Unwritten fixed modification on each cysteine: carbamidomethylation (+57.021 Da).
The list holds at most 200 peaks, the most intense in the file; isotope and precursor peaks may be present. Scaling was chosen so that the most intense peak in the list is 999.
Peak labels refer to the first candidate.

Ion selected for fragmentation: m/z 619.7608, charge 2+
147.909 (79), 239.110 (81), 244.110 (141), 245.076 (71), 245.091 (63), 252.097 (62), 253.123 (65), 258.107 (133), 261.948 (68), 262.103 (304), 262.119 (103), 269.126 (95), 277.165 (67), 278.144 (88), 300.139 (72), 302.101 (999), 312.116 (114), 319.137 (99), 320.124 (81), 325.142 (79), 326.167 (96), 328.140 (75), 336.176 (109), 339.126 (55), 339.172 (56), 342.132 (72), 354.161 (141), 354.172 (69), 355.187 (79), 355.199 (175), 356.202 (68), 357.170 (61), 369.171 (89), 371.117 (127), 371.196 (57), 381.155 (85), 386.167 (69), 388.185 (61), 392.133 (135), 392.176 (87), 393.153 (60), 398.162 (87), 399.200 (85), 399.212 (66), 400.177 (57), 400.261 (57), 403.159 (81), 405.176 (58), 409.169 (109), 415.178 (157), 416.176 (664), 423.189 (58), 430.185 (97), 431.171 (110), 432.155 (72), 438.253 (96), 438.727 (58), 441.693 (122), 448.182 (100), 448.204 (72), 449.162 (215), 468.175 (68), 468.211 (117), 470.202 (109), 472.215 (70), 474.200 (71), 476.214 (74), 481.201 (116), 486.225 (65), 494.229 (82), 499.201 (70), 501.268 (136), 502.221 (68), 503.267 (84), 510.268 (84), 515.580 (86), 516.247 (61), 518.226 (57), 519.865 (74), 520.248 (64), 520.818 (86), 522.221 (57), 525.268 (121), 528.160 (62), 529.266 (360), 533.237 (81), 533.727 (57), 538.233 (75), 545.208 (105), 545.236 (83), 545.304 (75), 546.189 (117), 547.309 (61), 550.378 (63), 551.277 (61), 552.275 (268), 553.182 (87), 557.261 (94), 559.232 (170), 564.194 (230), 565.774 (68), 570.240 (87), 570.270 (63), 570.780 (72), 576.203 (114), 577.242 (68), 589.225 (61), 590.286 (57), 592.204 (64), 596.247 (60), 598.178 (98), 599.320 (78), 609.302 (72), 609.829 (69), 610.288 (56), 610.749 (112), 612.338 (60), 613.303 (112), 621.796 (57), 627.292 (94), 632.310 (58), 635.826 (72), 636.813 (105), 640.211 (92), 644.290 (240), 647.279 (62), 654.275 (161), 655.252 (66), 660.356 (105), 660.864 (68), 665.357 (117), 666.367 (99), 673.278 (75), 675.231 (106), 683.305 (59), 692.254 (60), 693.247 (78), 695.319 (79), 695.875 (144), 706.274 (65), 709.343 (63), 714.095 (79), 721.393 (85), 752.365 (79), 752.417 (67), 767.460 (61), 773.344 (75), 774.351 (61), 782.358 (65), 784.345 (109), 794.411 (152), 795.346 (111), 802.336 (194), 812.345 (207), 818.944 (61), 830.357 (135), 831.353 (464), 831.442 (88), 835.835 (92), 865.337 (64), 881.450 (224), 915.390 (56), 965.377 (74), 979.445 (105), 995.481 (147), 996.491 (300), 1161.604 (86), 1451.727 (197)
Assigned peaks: y2 at 262.10 | y3 at 409.17 | b4 at 416.18 | b5 at 529.27 | b6 at 644.29 | b7 at 773.34 | b8 at 830.36 | y2-NH3 at 245.08 | y4-H2O at 448.18 | y4-NH3 at 449.16 | y6-H2O at 692.25 | y6-NH3 at 693.25 | b3-H2O at 269.13 | b4-H2O at 398.16 | b8-H2O at 812.35 | a4 at 388.19 | a5 at 501.27 | p-H2O^2+ at 610.75 | int DEG at 302.10 | int QEI at 371.20 | b7 13C at 774.35
Ranked matches:
* SAQEIDEGFNE	99%
Modifications: none; Calculated mass: 1237.5099 Da; Precursor error: -2.3 ppm; Share of listed intensity explained: 24%; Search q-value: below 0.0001; Source protein: Cytochrome c oxidase assembly protein cox20, mitochondrial (cox20, G2TRP9); Protein positions: 110-120; Taxon: Schizosaccharomyces pombe

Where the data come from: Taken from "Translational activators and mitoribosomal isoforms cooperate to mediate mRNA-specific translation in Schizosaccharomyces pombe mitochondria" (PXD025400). The material is from Schizosaccharomyces pombe 927. Conditions of this sample: material: mitochondria; extract: anti-cMyc immunoprecipitate. The digest was prepared with trypsin. These spectra were measured on timsTOF Pro.